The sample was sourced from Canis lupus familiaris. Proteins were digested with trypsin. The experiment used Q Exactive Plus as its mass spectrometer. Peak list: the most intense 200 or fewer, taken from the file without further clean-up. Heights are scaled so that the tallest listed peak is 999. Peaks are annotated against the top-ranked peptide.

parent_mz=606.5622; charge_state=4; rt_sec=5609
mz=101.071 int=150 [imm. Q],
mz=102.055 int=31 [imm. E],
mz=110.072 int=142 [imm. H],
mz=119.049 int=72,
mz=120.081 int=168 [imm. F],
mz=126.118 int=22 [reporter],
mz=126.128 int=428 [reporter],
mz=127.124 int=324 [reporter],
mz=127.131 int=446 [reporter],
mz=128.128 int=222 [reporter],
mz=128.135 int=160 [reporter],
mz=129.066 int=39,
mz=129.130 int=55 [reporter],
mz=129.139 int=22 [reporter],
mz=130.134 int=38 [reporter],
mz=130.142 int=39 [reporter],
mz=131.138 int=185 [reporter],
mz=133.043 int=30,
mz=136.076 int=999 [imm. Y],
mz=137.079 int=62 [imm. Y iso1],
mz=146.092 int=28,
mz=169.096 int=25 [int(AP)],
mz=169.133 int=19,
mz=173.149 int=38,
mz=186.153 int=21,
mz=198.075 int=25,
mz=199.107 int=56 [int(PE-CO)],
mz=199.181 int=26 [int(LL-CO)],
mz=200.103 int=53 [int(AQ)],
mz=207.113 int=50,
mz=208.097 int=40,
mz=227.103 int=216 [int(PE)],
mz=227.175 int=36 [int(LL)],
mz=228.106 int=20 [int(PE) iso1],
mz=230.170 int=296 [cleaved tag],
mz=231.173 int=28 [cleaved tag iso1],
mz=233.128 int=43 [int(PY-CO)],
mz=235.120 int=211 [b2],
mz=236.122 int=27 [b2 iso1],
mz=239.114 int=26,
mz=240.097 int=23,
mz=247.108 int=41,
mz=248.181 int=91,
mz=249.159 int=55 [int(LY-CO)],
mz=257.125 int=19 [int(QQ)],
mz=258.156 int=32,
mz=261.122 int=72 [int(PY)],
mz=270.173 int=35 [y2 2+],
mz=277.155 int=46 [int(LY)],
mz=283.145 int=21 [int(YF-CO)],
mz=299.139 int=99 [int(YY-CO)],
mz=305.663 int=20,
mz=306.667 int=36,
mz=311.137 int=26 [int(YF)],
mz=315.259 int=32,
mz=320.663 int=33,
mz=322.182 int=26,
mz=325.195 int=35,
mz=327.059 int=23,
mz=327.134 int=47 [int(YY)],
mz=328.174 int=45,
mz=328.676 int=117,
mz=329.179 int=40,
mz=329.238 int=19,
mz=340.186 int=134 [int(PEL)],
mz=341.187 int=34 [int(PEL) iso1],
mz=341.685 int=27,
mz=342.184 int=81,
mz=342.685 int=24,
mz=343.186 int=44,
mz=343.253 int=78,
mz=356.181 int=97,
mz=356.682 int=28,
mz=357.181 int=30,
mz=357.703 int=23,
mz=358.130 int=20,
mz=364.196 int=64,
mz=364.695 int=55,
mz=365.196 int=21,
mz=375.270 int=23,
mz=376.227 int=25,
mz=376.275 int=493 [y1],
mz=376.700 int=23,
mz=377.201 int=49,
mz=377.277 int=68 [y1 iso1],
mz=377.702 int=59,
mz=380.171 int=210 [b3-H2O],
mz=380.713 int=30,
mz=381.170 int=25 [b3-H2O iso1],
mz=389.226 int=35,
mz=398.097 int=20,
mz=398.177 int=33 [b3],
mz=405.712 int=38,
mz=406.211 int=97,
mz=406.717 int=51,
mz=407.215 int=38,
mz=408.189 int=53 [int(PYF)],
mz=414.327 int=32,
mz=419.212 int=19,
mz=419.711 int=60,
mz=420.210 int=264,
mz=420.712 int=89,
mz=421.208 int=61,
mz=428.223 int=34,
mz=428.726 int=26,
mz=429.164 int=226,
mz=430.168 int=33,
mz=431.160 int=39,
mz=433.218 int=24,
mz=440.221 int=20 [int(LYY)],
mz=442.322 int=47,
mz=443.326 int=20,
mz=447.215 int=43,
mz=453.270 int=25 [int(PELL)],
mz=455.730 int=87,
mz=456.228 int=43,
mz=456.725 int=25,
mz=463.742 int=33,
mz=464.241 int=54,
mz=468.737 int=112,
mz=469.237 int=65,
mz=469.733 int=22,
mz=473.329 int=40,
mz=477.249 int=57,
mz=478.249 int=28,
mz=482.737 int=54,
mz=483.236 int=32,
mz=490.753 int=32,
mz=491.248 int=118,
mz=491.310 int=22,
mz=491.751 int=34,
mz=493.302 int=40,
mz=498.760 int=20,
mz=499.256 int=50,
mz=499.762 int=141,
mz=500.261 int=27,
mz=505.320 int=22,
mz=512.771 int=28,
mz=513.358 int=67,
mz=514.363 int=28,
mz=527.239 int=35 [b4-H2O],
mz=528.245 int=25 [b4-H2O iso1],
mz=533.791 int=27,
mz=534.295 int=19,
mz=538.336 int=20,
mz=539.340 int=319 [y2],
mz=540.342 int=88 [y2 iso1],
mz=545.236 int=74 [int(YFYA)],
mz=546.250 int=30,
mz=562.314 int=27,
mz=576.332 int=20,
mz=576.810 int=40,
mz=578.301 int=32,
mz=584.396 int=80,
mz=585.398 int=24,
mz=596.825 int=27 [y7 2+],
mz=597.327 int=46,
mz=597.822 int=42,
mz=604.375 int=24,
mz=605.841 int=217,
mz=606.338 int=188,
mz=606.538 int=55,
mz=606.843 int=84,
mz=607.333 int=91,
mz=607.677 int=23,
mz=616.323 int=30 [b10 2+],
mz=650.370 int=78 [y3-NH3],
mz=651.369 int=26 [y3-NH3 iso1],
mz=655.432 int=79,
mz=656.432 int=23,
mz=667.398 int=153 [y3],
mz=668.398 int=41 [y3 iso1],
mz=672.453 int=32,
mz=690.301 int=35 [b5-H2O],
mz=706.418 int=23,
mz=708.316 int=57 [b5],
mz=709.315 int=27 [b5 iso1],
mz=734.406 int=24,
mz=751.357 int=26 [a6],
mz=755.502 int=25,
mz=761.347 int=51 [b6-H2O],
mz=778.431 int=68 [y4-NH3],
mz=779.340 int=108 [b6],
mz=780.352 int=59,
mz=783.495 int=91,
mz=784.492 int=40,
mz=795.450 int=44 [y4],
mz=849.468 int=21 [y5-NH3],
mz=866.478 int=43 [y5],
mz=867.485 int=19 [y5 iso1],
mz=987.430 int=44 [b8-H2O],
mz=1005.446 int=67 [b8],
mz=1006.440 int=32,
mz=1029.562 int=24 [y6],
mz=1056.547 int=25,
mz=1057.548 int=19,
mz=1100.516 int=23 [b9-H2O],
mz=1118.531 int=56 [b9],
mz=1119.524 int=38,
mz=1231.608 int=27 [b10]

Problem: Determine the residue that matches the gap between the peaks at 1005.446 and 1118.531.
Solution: A gap of 113.085 fits leucine or isoleucine (L/I), residue mass 113.084.

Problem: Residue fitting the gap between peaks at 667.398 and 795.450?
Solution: The spacing of 128.052 matches glutamine (Q), whose residue mass is 128.059.

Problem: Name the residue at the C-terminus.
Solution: K, lysine.

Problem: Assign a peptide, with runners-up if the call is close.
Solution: HPYFYAPELLYYAQQYK[TMT6plex]
Estimated confidence: very strong

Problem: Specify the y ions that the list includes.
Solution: y1, y2, y3, y4, y5, y6 and y7.

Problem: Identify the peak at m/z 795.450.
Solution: The ion y4 gives the peak at m/z 795.450; it corresponds to the last 4 residues (QQYK), charge 1+.